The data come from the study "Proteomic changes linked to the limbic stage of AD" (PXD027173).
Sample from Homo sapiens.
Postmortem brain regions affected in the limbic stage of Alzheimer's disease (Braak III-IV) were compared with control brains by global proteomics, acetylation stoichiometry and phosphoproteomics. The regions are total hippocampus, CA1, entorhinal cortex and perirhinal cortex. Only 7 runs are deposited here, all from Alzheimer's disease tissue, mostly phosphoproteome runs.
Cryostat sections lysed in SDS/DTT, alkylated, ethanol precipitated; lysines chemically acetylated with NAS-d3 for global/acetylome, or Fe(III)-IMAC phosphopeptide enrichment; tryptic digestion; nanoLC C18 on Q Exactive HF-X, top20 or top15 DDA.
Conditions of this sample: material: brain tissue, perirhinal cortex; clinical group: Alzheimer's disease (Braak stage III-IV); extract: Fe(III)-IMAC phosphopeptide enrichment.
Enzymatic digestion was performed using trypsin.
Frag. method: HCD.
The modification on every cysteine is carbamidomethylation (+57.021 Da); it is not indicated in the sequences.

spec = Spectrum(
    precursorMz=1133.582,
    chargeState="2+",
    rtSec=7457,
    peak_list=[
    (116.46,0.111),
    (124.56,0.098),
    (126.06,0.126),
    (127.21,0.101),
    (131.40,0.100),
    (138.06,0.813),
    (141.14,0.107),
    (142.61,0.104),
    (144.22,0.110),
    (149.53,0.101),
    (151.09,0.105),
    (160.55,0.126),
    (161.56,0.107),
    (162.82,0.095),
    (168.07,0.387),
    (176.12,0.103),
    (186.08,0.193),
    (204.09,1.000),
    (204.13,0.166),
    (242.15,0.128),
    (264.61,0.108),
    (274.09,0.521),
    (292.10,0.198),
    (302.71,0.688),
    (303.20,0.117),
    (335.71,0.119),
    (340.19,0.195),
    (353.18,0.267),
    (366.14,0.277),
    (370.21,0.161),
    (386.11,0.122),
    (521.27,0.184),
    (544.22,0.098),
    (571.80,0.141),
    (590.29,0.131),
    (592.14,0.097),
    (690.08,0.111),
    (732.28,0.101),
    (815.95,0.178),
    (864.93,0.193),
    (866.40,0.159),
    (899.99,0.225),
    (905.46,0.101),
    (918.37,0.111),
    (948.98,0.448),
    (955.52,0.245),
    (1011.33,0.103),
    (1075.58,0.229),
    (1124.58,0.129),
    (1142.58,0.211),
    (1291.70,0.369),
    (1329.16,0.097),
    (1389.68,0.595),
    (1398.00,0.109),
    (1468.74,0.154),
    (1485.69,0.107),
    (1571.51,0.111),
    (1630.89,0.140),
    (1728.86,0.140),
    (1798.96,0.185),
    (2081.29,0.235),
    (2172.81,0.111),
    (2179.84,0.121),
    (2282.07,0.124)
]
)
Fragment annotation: 204.13 y2, 303.20 y3, 955.52 y11, 1389.68 y15, 1728.86 y18, 864.93 y18 2+, 948.98 y20 2+, 242.15 b2, 370.21 b3, 1291.70 y15-H3PO4, 1630.89 y18-H3PO4, 815.95 y18-H3PO4 2+, 1798.96 y20-H3PO4, 899.99 y20-H3PO4 2+, 353.18 b3-NH3, 521.27 b5-NH3, 1124.58 parent-H2O 2+, 340.19 internal PLE
Proposed peptides: {"QLQPAPLEPLGS[Phospho]PDAGLGAAVGK": "90%"}
Molecular formula: C97H161N26O34P
Monoisotopic mass: 2265.1406 Da
Intensity explained: 32%
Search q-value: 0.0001
Source protein: Sorting nexin-4 (SNX4, O95219)
Location: 11-33
Species: Homo sapiens
Residues whose order the peaks leave open: Q1-L2, P4-A5, P6-E8, P9-S12, P13-A20, G22-K23